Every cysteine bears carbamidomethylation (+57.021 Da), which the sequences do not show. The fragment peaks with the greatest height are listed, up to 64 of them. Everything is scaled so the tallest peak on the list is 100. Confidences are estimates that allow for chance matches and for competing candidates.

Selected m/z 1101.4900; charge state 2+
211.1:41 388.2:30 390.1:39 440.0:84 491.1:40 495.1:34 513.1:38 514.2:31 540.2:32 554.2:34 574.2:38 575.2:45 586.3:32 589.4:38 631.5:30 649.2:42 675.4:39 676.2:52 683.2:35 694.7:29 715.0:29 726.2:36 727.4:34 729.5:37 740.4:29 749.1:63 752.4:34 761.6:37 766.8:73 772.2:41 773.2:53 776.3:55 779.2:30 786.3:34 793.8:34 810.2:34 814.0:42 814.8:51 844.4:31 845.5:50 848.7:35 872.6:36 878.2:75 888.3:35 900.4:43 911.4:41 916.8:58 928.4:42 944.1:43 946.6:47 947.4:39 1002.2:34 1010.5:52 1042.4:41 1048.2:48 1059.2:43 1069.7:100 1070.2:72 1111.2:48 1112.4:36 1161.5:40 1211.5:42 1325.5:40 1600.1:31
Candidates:
  LNM(+15.99)EYFNYTTGLTM(+15.99)TNEK: 90%
Mods: oxidation on M3 and oxidation on M14
Intensity explained: 12%
Cleavages seen: 5 of 17
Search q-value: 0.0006
Protein match: Carbamoyltransferase (Tery_1703, Q114V6)
Species: Trichodesmium erythraeum
Residues the ladder does not order: L1-F6, Y8-T9, T10-M14, N16-K18
Fragment assignments: b2-NH3 211.1; y3 390.1; y4 491.1; b5-H2O 649.2; y12++ 694.7; b7-NH3 911.4; b7 928.4; y9 1010.5

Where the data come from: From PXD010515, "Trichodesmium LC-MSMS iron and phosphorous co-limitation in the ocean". The specimen is from Trichodesmium erythraeum IMS101. Experimental condition: strain: IMS101. The protease here was trypsin. Spectra from Orbitrap Fusion. Fragment masses are of low resolution, good to about 0.5 m/z.